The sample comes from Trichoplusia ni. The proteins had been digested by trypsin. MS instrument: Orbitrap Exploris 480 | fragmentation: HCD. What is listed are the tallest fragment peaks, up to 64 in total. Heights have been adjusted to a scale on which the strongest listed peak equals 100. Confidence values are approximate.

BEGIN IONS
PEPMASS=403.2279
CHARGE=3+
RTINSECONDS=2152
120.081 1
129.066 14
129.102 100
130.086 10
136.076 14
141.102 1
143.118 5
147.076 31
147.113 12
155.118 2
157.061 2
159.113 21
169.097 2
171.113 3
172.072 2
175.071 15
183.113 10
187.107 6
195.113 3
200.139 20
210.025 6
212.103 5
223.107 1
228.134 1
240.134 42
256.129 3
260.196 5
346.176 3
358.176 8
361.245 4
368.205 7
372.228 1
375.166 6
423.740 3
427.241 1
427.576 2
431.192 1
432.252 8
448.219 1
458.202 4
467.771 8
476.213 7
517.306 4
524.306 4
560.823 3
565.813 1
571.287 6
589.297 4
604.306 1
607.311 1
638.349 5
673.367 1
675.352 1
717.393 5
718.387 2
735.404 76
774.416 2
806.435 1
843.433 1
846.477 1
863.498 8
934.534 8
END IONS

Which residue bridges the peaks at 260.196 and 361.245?
Taking the difference yields 101.049, in agreement with threonine (T), residue mass 101.048.

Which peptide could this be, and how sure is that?
- SSVAKPNYTLK - confident

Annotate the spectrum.
129.102 (y1-H2O), 130.086 (y1-NH3), 136.076 (imm(Y)), 143.118 (internal-VA-CO), 147.076 (a2), 147.113 (y1), 157.061 (b2-H2O), 159.113 (internal-SV-CO), 169.097 (internal-SV-H2O), 171.113 (internal-VA), 175.071 (b2), 187.107 (internal-SV), 200.139 (internal-AK), 212.103 (internal-PN), 228.134 (b5-H2O++), 256.129 (b3-H2O), 260.196 (y2), 361.245 (y3), 368.205 (y6++), 375.166 (internal-PNY), 423.740 (y7-NH3++), 432.252 (y7++), 467.771 (y8++), 476.213 (internal-PNYT), 517.306 (y9++), 524.306 (y4), 560.823 (y10++), 589.297 (internal-PNYTL), 638.349 (y5), 717.393 (y6-H2O), 735.404 (y6), 846.477 (y7-NH3), 863.498 (y7), 934.534 (y8)